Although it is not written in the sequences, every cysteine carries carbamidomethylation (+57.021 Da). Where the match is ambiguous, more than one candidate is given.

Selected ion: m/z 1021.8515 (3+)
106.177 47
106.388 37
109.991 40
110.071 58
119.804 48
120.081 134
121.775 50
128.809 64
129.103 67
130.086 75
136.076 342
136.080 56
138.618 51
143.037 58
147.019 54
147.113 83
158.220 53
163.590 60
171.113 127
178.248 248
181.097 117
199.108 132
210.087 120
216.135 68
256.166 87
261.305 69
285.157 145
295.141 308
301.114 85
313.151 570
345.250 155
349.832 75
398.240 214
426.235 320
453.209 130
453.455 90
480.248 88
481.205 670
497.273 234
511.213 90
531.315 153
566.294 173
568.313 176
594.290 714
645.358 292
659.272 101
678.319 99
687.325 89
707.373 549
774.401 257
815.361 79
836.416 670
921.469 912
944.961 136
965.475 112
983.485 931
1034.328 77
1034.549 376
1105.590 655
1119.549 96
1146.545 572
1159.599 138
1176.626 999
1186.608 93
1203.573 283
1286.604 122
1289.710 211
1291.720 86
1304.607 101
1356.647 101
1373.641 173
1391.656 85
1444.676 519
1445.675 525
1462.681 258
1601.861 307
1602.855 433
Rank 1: DLDHIIEFYGTSAPTNIAAIFENGEVVK (almost certain, 99%)
Monoisotopic mass: 3062.5237 Da
Error: +2.9 ppm
Bond coverage: 20 of 27
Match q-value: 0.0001
Measured neutral mass: 3062.533 Da
Stretches of unproven order: D1-H4, P14-N16, G24-E25
Peak annotations: 110.07 -> H immonium, 120.08 -> F immonium, 129.10 -> y1-H2O, 130.09 -> y1-NH3, 136.08 -> Y immonium, 147.11 -> y1, 171.11 -> int PT-CO, 181.10 -> int PT-H2O, 199.11 -> int PT, 256.17 -> int IAA, 295.14 -> int PTN-H2O, 301.11 -> int ENG, 313.15 -> int PTN, 345.25 -> y3, 426.24 -> int PTNI, 453.21 -> a4, 481.21 -> b4, 497.27 -> int PTNIA, 531.32 -> y5, 566.29 -> a5, 568.31 -> int PTNIAA, 594.29 -> b5, 645.36 -> y6, 687.33 -> b12-H2O^2+, 707.37 -> b6, 774.40 -> y7, 836.42 -> b7, 921.47 -> y8, 965.48 -> b8-H2O, 983.49 -> b8, 1034.55 -> y9, 1105.59 -> y10, 1146.55 -> b9, 1159.60 -> y11-NH3, 1176.63 -> y11, 1203.57 -> b10, 1286.60 -> b11-H2O, 1289.71 -> y12, 1304.61 -> b11, 1373.64 -> b12-H2O, 1391.66 -> b12, 1444.68 -> b13-H2O, 1445.68 -> b13-H2O iso1, 1462.68 -> b13, 1601.86 -> y15, 1602.86 -> y15 iso1

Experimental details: Organism: Prevotella intermedia ATCC 25611 = DSM 20706. Recorded for this sample: strain: ATCC 25611. Proteolytic enzyme: trypsin. Instrument = Orbitrap Fusion Lumos.